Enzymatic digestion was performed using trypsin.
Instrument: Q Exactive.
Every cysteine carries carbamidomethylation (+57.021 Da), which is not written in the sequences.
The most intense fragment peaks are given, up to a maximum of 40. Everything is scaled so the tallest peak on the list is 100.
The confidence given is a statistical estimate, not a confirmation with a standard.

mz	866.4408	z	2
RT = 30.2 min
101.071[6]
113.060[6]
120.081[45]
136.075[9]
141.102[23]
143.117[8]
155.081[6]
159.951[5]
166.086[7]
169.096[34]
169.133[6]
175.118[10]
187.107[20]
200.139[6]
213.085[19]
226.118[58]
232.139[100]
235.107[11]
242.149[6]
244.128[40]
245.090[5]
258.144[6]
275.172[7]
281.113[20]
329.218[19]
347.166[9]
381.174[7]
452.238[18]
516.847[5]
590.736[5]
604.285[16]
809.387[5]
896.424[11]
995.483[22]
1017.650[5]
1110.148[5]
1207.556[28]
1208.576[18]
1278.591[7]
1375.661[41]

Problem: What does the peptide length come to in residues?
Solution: Residues: 16.

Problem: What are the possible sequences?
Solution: VSGLPAPDVSWYLN(+0.98)GR (firm)

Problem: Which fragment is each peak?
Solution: 175.12 y1; 232.14 y2; 347.17 y3; 809.39 y6; 896.42 y7; 995.48 y8; 1207.56 y10; 604.29 y10 2+; 1278.59 y11; 1375.66 y12; 187.11 b2; 244.13 b3; 169.10 b2-H2O; 226.12 b3-H2O; 213.09 int PD; 258.14 int SGL; 381.17 int PAPD; 136.08 immonium Y

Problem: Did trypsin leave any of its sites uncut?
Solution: Zero.